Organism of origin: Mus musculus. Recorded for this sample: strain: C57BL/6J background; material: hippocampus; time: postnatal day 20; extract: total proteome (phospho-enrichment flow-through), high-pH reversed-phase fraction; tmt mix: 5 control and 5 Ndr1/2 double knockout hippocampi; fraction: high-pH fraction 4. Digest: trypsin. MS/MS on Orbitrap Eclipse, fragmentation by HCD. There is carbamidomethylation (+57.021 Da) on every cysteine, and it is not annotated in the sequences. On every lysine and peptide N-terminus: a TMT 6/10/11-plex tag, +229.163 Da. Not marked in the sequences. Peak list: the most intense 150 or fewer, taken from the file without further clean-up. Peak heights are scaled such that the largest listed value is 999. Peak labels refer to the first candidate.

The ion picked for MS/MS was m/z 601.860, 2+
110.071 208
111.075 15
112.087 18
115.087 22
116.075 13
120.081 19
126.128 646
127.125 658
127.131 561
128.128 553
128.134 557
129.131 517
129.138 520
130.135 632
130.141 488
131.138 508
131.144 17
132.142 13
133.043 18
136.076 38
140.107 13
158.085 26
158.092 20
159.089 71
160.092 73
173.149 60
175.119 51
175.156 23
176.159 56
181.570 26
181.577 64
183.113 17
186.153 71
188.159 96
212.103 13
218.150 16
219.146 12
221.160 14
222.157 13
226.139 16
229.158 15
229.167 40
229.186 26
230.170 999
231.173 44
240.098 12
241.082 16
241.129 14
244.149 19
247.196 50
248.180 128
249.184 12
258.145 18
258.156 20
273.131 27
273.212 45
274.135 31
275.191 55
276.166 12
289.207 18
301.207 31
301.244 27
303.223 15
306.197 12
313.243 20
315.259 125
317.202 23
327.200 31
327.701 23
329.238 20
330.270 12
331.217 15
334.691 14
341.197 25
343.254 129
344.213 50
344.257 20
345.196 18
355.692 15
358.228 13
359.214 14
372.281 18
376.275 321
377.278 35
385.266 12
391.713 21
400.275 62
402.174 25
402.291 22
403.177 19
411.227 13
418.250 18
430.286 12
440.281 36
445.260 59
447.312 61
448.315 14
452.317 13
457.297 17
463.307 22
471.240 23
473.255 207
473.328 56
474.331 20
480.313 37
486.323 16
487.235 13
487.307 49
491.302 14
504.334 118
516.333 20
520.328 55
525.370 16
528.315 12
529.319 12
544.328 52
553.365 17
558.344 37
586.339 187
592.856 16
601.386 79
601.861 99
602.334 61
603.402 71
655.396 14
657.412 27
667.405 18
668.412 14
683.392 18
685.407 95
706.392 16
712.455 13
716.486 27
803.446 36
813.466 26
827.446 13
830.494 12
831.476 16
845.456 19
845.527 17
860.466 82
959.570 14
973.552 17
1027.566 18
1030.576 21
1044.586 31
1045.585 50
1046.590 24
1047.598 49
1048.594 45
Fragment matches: 230.17 [whole tag], 127.13 [reporter], 126.13 [reporter], 130.14 [reporter], 127.13 [reporter], 128.13 [reporter], 128.13 [reporter], 129.14 [reporter], 129.13 [reporter], 131.14 [reporter], 130.14 [reporter], 376.28 [y1], 343.25 [b1], 315.26 [a1], 601.86 [parent(2+)], 860.47 [y7], 400.28 [b2], 520.33 [y3], 231.17 [whole tag isotope], 803.45 [y6], 377.28 [y1 isotope], 463.31 [y2], 344.26 [b1 isotope], 372.28 [a2], 683.39 [b5], 131.14 [reporter], 706.39 [y5], 592.86 [parent-H2O(2+)], 655.40 [a5], 132.14 [reporter isotope], 827.45 [b7]
Matches:
1. LGPGEGSK 98%
Mods: only the fixed ones
Neutral mass: 1201.705 Da
Order not shown by the fragments: G4-E5